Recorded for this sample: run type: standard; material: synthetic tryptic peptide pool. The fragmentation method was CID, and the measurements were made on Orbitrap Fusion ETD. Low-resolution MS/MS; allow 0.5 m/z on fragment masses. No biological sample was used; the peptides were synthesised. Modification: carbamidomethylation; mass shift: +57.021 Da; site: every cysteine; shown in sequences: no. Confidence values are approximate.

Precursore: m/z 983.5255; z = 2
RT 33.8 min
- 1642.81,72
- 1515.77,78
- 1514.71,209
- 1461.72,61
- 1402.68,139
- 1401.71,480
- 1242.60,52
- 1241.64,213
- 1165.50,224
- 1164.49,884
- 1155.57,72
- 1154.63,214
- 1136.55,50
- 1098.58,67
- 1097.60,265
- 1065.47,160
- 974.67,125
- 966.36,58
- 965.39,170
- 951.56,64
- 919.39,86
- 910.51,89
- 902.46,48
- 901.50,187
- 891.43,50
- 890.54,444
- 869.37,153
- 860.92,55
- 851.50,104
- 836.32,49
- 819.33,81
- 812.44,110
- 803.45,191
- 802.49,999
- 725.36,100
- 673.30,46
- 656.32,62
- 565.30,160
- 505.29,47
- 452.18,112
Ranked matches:
1) SVHQICSGPVVPSLSTAVK - firm, 99%
PTMs: only the fixed ones; Chemical formula: C85H144N24O27S; Mass error: +0.6 ppm; Backbone bonds with an ion: 13 of 18; Residues the ladder does not order: S1-V2, P12-L14, S15-A17
Assigned peaks: b4 452.18, y5 505.29, b5 565.30, b6 725.36, y8 802.49, y8 isotope 803.45, b7 812.44, b17 2+ 860.92, b8 869.37, y17 2+ 890.54, y9 901.50, y9 isotope 902.46, b18 2+ 910.51, b9 966.36, parent-H2O 2+ 974.67, b10 1065.47, y11 1097.60, y11 isotope 1098.58, y12 1154.63, y12 isotope 1155.57, b11 1164.49, b11 isotope 1165.50, y13 1241.64, y13 isotope 1242.60, y14 1401.71, y14 isotope 1402.68, b14 1461.72, y15 1514.71, y15 isotope 1515.77, y16 1642.81